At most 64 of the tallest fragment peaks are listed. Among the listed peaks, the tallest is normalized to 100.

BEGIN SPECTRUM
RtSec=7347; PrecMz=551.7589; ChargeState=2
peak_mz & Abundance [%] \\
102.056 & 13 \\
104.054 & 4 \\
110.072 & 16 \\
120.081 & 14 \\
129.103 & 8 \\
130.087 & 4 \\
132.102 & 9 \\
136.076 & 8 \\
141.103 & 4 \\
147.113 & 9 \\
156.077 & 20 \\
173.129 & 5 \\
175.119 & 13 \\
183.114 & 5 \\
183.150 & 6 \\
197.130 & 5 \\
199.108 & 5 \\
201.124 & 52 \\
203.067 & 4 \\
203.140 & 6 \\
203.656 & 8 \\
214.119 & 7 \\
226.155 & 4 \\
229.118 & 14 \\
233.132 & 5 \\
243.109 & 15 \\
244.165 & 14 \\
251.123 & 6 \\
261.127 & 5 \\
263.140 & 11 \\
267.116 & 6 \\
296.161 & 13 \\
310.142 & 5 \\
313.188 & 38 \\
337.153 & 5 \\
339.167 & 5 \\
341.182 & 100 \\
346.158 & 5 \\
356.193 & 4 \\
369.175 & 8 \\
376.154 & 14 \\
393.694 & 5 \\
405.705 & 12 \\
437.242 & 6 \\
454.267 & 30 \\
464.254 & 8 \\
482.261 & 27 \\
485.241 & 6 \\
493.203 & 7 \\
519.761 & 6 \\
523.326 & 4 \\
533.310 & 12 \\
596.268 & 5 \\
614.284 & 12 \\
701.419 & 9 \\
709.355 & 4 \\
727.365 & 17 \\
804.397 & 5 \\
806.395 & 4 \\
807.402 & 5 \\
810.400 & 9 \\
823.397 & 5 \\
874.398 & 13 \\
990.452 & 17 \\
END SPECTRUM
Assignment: DIM(+15.99)LEELSH (prob. 99%)
Monoisotopic mass: 1101.5012 Da | Precursor error: +1.8 ppm | Explained intensity: 30% | Backbone bonds with an ion: 7 of 8 | Organism: Homo sapiens | Precursor neutral mass: 1101.503 Da | Stretches of unproven order: D1-I2
Ions assigned:
102.056,imm. E
104.054,imm. M
110.072,imm. H
156.077,y1
201.124,a2
229.118,b2
243.109,y2
356.193,y3
376.154,b3
485.241,y4
519.761,prec-CH4SO++
596.268,y5-H2O
614.284,y5
709.355,y6-H2O
727.365,y6
810.400,y7-CH4SO
874.398,y7

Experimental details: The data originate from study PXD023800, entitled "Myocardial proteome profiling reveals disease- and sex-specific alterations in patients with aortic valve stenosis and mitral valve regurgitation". Species of origin: Homo sapiens. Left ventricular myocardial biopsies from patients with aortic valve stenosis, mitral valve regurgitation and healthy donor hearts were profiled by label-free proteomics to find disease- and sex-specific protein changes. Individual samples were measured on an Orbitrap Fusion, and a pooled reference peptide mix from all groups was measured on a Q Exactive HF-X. Recorded for this sample: run type: pooled QC; method: Q Exactive HF-X, label-free data-dependent acquisition, unfractionated. Enzyme: trypsin. Fragmentation by HCD.